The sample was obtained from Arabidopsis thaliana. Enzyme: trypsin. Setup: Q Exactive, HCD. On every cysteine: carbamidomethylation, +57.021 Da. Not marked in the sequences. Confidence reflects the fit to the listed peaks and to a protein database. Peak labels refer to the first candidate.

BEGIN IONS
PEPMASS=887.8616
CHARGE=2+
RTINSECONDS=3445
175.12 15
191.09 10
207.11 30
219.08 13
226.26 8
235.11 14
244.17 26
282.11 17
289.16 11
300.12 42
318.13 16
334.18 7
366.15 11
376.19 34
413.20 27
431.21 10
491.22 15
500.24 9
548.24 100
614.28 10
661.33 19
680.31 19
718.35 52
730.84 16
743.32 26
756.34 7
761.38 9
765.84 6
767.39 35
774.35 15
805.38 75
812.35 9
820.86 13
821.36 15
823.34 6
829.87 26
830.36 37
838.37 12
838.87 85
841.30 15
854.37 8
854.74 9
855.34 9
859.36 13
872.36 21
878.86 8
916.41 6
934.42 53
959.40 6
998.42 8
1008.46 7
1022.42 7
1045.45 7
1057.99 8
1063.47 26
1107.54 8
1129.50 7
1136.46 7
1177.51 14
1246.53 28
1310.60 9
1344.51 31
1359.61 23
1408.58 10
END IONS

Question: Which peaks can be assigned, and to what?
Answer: y(1) at 175.12; y(2) at 289.16; y(3) at 376.19; y(4) at 491.22; y(5) at 548.24; y(6) at 661.33; y(7) at 718.35; y(8) at 805.38; y(9) at 934.42; y(10) at 1063.47; y(11) at 1177.51; y(12) at 1344.51; y(15)++ at 823.34; b(3) at 318.13; b(4) at 431.21; b(7) at 841.30; y(9)-H2O at 916.41; y(10)-H2O at 1045.45; y(12)-H3PO4 at 1246.53; y(13)-H3PO4 at 1359.61; y(13)-H3PO4++ at 680.31; y(14)-H3PO4++ at 730.84; y(15)-H3PO4++ at 774.35; b(3)-H2O at 300.12; b(4)-H2O at 413.20; b(5)-H3PO4 at 500.24; b(6)-H3PO4 at 614.28; b(7)-H3PO4 at 743.32; b(8)-H3PO4 at 872.36; b(9)-H3PO4 at 959.40; b(11)-H3PO4 at 1129.50; p-H3PO4++ at 838.87; p-H2O++ at 878.86

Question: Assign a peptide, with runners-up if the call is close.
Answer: [+42.0106]-SSTLS[+79.9663]NEESGLGDSNR
Confidence: secure

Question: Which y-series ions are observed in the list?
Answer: y1, y2, y3, y4, y5, y6, y7, y8, y9, y10, y11, y12 and y15.

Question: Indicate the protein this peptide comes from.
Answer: Clathrin light chain 3 (At3g51890, F4J5M9), residues 2 to 17 (not unique: other genes encoding it, 2).

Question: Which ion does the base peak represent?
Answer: mz=548.24; ion=y(5); description=the last 5 residues (GDSNR), charge 1+